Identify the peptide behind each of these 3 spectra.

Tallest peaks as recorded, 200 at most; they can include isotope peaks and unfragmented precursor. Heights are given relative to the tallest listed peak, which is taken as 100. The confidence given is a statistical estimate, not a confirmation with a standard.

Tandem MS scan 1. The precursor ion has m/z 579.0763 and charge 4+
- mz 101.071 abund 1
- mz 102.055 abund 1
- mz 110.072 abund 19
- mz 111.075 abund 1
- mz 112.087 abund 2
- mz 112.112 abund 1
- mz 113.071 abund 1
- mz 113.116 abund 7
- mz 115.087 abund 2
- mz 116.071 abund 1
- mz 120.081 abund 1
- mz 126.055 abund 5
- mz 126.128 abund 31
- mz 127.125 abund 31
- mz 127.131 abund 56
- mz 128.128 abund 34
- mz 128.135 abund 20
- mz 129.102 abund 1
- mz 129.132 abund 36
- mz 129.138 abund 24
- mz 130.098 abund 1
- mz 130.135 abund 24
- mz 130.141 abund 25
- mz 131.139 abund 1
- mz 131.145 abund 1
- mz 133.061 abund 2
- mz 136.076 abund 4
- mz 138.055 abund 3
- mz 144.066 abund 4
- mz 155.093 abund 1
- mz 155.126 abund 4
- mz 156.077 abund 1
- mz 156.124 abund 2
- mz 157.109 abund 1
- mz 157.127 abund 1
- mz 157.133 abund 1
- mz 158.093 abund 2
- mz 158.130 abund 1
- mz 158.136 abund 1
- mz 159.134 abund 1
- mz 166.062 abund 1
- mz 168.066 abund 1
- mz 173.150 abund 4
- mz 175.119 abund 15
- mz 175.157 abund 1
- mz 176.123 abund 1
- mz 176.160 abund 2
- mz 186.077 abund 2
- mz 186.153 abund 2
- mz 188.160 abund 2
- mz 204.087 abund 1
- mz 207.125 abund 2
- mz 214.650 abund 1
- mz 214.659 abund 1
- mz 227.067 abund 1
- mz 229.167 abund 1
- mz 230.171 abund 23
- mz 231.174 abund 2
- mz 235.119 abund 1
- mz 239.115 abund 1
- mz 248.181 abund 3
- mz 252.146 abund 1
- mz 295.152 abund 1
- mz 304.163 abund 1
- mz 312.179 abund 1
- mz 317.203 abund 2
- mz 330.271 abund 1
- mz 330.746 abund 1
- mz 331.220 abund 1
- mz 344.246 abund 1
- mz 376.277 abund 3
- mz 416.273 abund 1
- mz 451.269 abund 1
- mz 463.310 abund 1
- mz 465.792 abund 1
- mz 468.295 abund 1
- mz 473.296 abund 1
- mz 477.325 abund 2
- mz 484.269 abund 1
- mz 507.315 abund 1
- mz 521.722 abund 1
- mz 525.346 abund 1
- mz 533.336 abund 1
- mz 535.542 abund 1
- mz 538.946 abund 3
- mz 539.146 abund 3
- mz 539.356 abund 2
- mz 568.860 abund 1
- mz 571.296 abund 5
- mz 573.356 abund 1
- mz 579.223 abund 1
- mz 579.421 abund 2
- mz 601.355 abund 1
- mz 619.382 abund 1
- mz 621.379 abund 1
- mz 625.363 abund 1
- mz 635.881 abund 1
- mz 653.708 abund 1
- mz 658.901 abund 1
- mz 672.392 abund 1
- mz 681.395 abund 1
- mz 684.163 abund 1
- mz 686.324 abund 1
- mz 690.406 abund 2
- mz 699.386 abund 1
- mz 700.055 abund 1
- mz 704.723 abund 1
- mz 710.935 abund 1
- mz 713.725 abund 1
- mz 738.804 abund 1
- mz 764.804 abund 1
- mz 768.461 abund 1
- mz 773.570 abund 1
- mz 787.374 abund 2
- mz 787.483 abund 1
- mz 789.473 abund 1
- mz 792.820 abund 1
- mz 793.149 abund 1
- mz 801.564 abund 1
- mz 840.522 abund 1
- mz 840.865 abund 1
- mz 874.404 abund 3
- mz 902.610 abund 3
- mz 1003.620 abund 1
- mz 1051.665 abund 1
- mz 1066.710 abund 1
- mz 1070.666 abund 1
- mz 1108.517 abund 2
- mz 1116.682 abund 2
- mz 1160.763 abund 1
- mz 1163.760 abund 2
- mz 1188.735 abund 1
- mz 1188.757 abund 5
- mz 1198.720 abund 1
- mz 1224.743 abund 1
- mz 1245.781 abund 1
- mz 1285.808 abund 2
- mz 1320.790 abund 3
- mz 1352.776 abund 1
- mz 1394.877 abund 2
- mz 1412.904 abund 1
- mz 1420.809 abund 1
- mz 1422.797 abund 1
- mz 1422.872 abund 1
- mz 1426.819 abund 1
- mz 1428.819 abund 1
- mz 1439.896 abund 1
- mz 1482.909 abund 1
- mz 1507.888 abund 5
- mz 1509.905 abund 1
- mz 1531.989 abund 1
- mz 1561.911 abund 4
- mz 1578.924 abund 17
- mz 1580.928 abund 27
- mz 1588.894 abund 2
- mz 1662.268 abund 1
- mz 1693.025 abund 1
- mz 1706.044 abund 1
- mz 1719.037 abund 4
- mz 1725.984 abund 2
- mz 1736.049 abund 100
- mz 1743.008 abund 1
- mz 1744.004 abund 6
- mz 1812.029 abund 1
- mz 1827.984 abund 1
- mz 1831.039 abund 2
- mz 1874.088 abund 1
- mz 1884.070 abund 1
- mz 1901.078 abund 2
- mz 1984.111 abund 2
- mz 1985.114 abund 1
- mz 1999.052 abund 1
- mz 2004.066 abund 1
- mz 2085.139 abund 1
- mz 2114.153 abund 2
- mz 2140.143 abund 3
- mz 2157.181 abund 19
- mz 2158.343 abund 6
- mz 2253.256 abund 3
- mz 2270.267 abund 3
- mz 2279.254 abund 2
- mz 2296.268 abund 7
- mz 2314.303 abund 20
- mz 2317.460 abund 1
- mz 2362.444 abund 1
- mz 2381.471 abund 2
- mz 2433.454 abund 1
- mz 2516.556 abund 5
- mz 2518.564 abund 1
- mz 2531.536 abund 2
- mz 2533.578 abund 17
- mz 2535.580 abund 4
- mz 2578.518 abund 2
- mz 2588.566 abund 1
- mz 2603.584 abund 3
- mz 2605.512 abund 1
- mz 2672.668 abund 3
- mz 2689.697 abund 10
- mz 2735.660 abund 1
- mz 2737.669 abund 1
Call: (+229.16)-TK(+229.16)LTFRPHSTDSATHR
Chance of being right: 90%
Competing matches: n/a
Bonds covered: 13 of 15
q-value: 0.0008
Protein match: RNA polymerase-associated protein LEO1 (LEO1, Q8WVC0)
Position in protein: 487-502
Fragment annotation: y1+ at 175.119, y2+ at 312.179, y4+ at 484.269, y5+ at 571.296, y6+ at 686.324, y7+ at 787.374, y8+ at 874.404, y10+ at 1108.517, b1+ at 331.220, b3+ at 801.564, b4+ at 902.610, b5++ at 525.346, b8+ at 1439.896, b11+ at 1743.008, b13+ at 1901.078, b15+++ at 713.725, y1-H2O+ at 157.109, y1-NH3+ at 158.093, y2-NH3+ at 295.152, b6-NH3+ at 1188.757, b7-NH3+ at 1285.808, b8-NH3+ at 1422.872, b9-NH3+ at 1509.905, b11-NH3+ at 1725.984, b12-H2O+ at 1812.029, b14-H2O+ at 1984.111, a3+ at 773.570, imm H at 110.072, imm R-NH3 at 112.087, imm F at 120.081, tag ion at 230.171, tag reporter at 126.128, tag reporter at 127.125, tag reporter at 127.131, tag reporter at 128.128, tag reporter at 128.135, tag reporter at 129.132, tag reporter at 129.138, tag reporter at 130.135, tag reporter at 130.141, tag reporter at 131.139, tag reporter at 131.145, imm H 13C at 111.075, y1+ 13C at 176.123, tag ion 13C at 231.174, b14-H2O+ 13C at 1985.114

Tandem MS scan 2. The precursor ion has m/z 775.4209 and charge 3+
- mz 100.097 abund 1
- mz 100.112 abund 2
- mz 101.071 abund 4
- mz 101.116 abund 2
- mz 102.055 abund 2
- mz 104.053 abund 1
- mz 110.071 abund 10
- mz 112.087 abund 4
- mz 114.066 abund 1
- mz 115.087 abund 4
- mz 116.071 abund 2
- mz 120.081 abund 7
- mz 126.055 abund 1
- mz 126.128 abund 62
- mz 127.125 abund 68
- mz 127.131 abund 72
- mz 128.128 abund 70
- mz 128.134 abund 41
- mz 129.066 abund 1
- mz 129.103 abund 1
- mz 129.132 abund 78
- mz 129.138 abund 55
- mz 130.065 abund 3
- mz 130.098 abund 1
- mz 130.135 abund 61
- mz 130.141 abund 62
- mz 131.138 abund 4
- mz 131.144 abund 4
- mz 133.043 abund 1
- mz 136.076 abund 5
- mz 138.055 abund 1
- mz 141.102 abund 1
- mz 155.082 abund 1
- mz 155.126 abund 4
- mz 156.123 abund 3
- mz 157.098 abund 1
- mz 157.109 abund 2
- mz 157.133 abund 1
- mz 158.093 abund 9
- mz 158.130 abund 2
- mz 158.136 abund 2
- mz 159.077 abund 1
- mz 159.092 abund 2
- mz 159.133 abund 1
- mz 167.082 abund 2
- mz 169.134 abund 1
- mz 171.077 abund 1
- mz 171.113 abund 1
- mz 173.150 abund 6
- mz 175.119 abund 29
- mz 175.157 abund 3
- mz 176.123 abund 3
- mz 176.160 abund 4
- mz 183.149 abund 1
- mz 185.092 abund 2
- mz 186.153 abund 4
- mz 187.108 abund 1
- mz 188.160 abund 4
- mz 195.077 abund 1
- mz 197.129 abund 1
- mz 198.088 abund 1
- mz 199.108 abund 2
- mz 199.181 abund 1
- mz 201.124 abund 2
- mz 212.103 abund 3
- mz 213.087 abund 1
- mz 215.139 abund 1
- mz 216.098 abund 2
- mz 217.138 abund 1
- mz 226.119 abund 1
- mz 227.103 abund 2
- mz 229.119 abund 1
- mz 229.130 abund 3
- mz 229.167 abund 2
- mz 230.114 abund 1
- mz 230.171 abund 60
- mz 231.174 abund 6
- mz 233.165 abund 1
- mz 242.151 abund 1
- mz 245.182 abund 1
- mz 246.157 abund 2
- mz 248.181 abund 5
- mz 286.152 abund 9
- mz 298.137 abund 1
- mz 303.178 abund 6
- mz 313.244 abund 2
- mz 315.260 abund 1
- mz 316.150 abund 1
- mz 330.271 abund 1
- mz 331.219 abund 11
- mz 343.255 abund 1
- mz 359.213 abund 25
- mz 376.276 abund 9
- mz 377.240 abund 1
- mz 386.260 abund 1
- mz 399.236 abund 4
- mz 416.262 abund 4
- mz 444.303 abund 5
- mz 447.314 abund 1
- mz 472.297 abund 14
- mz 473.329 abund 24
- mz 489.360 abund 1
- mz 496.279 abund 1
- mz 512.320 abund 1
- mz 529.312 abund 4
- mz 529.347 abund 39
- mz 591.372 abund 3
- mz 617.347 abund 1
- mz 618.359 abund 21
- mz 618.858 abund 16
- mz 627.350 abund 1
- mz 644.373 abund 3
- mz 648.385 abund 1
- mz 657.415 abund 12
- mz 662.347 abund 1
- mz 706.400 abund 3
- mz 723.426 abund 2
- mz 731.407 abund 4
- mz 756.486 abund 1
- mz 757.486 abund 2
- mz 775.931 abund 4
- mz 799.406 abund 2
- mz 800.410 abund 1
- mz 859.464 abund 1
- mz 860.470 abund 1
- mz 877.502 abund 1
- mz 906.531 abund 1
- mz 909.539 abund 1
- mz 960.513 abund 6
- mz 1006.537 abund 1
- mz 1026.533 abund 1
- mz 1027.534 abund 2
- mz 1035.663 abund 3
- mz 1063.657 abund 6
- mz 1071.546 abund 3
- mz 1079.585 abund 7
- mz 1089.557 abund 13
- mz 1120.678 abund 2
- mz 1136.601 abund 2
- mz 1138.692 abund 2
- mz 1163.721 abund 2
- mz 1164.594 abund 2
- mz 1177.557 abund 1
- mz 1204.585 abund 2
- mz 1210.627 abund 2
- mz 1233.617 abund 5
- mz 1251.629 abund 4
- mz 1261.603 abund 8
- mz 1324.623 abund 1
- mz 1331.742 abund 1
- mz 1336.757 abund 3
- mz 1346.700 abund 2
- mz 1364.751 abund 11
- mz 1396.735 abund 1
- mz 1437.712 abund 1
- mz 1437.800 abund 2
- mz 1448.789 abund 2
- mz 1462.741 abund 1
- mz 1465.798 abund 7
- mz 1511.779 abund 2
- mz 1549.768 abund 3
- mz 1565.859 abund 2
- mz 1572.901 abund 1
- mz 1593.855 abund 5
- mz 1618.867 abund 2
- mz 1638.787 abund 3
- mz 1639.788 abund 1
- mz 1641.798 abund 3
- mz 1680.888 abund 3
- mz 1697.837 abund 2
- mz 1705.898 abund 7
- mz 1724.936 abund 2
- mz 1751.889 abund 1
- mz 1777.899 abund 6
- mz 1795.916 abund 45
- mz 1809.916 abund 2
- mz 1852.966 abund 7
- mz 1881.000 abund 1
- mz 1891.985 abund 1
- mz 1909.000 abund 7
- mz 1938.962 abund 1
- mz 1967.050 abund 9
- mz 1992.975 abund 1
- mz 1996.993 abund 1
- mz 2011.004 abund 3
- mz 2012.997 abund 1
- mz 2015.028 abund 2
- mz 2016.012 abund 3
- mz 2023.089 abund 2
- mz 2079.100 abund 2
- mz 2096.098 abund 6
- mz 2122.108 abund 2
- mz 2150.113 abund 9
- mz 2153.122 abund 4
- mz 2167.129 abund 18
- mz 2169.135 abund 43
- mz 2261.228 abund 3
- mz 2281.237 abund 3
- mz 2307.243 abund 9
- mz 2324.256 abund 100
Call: (+229.16)-ELFSK(+229.16)GDETQSDLLGAR
Chance of being right: 99%
Competing matches: n/a
Bonds covered: 16 of 16
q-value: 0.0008
Protein match: Protein Shroom4 (SHROOM4, Q9ULL8)
Position in protein: 1079-1095
Fragment annotation: y1+ at 175.119, y2+ at 246.157, y3+ at 303.178, y4+ at 416.262, y5+ at 529.347, y6+ at 644.373, y7+ at 731.407, y8+ at 859.464, y9+ at 960.513, y10+ at 1089.557, y11+ at 1204.585, y12+ at 1261.603, y13+ at 1618.867, y14+ at 1705.898, y15+ at 1852.966, b1+ at 359.213, b2+ at 472.297, b4+ at 706.400, b5+ at 1063.657, b6+ at 1120.678, b7++ at 618.359, b8+ at 1364.751, b9+ at 1465.798, b10+ at 1593.855, b11+ at 1680.888, b12+ at 1795.916, b13+ at 1909.000, b15+ at 2079.100, y1-H2O+ at 157.109, y1-NH3+ at 158.093, y2-NH3+ at 229.130, y3-NH3+ at 286.152, y4-NH3+ at 399.236, y5-NH3+ at 512.320, y6-NH3+ at 627.350, y10-H2O+ at 1071.546, b12-H2O+ at 1777.899, b13-NH3+ at 1891.985, a1+ at 331.219, a2+ at 444.303, a3+ at 591.372, a5+ at 1035.663, a8+ at 1336.757, a9+ at 1437.800, a10+ at 1565.859, a13+ at 1881.000, p+ at 2324.256, GA internal at 129.066, LG internal at 171.113, QS-H2O internal at 198.088, DL-CO internal at 201.124, TQ-H2O internal at 212.103, QS internal at 216.098, DL internal at 229.119, TQ internal at 230.114, LGA internal at 242.151, SDL internal at 316.150, SK(+229.16)GD internal at 617.347, imm Q at 101.071, imm E at 102.055, imm R-NH3 at 112.087, imm F at 120.081, tag ion at 230.171, tag reporter at 126.128, tag reporter at 127.125, tag reporter at 127.131, tag reporter at 128.128, tag reporter at 128.134, tag reporter at 129.132, tag reporter at 129.138, tag reporter at 130.135, tag reporter at 130.141, tag reporter at 131.138, tag reporter at 131.144, y1+ 13C at 176.123, tag ion 13C at 231.174, b7++ 13C at 618.858

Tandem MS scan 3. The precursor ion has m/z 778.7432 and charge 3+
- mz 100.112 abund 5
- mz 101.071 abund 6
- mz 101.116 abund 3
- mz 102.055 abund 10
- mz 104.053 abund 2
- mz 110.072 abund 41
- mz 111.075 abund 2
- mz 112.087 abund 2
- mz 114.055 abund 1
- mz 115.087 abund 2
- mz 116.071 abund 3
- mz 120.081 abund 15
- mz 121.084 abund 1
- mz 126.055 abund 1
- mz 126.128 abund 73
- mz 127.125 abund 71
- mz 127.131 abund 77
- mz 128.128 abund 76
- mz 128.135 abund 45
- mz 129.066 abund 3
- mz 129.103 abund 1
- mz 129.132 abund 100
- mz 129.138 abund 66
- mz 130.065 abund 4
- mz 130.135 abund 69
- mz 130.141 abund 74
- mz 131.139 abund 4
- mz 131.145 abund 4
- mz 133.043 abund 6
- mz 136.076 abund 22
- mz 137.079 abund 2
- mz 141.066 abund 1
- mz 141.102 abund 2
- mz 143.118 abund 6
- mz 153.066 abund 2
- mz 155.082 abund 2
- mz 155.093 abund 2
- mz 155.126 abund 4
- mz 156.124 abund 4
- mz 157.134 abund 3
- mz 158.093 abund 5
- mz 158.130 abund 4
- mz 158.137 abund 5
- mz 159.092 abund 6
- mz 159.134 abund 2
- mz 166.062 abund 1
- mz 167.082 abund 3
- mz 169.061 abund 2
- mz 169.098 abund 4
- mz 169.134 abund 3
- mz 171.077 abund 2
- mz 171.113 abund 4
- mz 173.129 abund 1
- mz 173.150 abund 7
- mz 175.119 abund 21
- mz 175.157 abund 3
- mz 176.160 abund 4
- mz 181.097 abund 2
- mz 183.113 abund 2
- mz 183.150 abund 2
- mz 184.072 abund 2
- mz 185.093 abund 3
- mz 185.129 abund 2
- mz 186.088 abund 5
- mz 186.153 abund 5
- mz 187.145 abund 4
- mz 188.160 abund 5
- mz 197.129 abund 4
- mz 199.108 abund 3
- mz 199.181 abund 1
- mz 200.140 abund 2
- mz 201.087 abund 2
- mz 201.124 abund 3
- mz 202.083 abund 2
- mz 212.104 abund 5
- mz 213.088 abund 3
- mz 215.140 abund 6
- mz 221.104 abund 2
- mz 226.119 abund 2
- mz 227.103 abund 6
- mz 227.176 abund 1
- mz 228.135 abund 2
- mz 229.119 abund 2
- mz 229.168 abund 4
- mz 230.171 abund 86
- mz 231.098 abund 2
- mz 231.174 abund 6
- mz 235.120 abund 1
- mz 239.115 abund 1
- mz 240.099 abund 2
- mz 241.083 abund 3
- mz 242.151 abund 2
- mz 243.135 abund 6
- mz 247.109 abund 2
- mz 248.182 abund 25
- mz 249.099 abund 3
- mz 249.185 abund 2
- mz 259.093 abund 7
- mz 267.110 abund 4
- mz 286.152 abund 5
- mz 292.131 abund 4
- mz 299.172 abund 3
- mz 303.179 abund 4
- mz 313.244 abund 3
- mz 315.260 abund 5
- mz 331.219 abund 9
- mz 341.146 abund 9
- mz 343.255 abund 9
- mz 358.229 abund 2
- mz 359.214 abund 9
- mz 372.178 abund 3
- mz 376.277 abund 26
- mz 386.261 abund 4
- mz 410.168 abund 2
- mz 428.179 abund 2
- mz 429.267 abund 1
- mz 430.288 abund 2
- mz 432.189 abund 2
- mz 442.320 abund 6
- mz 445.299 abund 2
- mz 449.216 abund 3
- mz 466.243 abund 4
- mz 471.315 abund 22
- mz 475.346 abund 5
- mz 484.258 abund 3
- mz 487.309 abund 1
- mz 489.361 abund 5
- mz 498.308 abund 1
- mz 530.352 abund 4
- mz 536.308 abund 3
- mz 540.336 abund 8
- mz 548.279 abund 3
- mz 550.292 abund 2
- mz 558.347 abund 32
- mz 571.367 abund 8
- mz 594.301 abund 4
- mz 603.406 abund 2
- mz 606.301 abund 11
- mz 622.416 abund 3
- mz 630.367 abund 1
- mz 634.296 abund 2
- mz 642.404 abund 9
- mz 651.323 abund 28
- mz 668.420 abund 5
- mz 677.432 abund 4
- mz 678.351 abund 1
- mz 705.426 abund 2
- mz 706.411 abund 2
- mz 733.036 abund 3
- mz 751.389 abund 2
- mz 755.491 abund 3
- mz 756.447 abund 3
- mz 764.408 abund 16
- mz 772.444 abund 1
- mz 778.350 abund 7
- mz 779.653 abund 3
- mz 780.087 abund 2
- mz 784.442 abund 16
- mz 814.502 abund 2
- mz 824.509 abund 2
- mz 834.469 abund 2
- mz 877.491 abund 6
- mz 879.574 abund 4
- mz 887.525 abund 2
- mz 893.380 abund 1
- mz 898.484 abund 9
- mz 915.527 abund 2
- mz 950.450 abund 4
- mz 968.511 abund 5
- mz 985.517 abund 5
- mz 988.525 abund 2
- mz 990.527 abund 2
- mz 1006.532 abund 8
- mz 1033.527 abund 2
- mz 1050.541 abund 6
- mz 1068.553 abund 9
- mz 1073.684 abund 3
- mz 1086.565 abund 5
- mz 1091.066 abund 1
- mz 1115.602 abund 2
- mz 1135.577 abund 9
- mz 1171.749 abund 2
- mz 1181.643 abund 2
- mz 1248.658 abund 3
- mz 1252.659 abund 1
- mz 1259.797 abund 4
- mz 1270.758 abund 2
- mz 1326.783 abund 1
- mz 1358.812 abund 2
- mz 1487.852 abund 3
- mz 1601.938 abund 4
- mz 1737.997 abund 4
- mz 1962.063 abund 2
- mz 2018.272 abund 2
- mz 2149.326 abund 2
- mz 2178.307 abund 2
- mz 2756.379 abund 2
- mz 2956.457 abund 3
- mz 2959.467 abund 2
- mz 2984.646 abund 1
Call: (+42.01)-AK(+229.16)SPENSTLEEILGQYQR
Chance of being right: 99%
Competing matches: n/a
Bonds covered: 16 of 17
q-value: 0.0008
Protein match: Serologically defined colon cancer antigen 8 (SDCCAG8, Q86SQ7)
Position in protein: 2-19
Fragment annotation: y1+ at 175.119, y2+ at 303.179, y3+ at 466.243, y4+ at 594.301, y5+ at 651.323, y6+ at 764.408, y7+ at 877.491, y8+ at 1006.532, y9+ at 1135.577, y10+ at 1248.658, b1+ at 114.055, b2+ at 471.315, b3+ at 558.347, b5+ at 784.442, b6+ at 898.484, b7+ at 985.517, b8+ at 1086.565, y1-NH3+ at 158.093, y2-NH3+ at 286.152, y3-NH3+ at 449.216, y5-NH3+ at 634.296, y8-H2O+ at 988.525, b3-H2O+ at 540.336, b7-H2O++ at 484.258, b8-H2O+ at 1068.553, b9-H2O+ at 1181.643, a3+ at 530.352, a5+ at 756.447, LGQ internal at 299.172, PEN internal at 341.146, LEE internal at 372.178, SPEN internal at 428.179, imm Q at 101.071, imm E at 102.055, imm R-NH3 at 112.087, imm Y at 136.076, tag ion at 230.171, tag reporter at 126.128, tag reporter at 127.125, tag reporter at 127.131, tag reporter at 128.128, tag reporter at 128.135, tag reporter at 129.132, tag reporter at 129.138, tag reporter at 130.135, tag reporter at 130.141, tag reporter at 131.139, tag reporter at 131.145, imm Y 13C at 137.079, tag ion 13C at 231.174

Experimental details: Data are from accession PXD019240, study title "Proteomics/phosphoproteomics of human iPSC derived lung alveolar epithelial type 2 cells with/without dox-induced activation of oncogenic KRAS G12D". The material is from Homo sapiens. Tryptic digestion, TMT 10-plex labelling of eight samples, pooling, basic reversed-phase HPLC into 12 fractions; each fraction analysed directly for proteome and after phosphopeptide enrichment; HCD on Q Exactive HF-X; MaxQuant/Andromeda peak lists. The protein sample was treated with trypsin for digestion. Data acquired on Q Exactive HF-X. Note that fragments of known charge are reported as if singly charged.